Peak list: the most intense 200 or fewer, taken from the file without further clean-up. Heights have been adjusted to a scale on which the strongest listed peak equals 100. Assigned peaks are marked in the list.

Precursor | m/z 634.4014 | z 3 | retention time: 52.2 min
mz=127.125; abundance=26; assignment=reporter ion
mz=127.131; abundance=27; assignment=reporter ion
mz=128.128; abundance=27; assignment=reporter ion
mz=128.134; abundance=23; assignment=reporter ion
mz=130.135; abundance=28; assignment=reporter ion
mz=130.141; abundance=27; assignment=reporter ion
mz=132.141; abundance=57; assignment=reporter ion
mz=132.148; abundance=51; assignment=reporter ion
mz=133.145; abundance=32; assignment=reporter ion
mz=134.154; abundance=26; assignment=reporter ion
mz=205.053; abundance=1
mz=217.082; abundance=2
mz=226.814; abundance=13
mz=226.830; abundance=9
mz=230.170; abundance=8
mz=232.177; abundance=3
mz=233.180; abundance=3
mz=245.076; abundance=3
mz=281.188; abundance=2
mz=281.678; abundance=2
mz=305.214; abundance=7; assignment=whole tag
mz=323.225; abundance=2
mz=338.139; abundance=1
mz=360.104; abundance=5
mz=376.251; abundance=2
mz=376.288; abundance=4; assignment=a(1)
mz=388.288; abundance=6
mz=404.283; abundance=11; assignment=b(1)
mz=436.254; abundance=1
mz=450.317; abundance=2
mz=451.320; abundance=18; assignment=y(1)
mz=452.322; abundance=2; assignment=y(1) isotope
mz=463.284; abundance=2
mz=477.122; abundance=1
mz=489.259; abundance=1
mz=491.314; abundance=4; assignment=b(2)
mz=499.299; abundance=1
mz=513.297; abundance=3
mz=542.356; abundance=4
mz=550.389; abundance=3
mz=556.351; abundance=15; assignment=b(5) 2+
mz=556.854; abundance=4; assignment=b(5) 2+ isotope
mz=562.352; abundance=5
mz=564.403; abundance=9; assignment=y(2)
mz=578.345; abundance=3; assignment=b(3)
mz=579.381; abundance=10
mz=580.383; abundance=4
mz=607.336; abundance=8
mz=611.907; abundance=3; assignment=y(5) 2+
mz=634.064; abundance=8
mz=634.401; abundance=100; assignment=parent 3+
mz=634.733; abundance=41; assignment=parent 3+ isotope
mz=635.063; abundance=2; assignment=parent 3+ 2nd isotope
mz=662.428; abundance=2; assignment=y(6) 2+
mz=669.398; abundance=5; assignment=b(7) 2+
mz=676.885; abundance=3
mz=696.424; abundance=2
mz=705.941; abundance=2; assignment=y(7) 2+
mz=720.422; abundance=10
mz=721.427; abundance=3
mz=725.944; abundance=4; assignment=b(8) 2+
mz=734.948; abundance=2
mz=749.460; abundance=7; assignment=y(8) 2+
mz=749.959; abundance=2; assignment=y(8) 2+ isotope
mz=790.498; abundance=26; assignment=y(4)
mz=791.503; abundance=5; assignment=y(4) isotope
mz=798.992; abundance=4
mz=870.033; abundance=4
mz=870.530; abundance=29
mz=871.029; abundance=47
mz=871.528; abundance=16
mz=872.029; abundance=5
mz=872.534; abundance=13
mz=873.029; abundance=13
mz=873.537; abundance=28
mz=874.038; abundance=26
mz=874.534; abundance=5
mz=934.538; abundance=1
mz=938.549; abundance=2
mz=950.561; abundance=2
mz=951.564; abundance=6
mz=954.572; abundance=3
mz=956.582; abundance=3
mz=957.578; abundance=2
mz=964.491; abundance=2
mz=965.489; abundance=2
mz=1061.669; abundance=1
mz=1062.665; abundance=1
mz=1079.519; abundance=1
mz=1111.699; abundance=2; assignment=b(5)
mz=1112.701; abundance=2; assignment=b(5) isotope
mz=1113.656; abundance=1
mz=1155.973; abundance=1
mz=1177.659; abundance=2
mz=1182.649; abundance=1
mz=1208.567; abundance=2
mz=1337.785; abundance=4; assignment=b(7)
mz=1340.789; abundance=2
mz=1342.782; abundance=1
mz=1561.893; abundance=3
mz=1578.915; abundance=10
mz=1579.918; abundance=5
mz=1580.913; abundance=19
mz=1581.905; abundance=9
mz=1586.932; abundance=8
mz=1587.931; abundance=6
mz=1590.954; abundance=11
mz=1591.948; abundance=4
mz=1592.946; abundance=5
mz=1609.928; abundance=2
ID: (tmtpro)-VSSTK(tmtpro)PELK(tmtpro)
Match probability: 0.99
Also possible: -
Chemical formula: C67[13C]21H152N14[15N]6O24 | Monoisotopic mass: 1900.1815 Da | Precursor error: +0.5 ppm | Cleavages seen: 7 of 8 | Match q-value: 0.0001 | Protein: DUF1585 domain-containing protein (Bd2532, Q6MK78) | Protein's organism: Bdellovibrio bacteriovorus | Order not fixed by the main ion series: P6-E7

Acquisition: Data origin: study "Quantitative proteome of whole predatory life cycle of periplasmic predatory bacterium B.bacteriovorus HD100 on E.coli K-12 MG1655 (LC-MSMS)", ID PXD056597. The sample derives from Bdellovibrio bacteriovorus HD100. Experimental condition: strain: HD100 and K-12 MG1655; material: cell pellet; genotype: wild type; medium: Ca/HEPES buffer. The protein sample was treated with trypsin for digestion. Acquisition instrument: Orbitrap Fusion Lumos.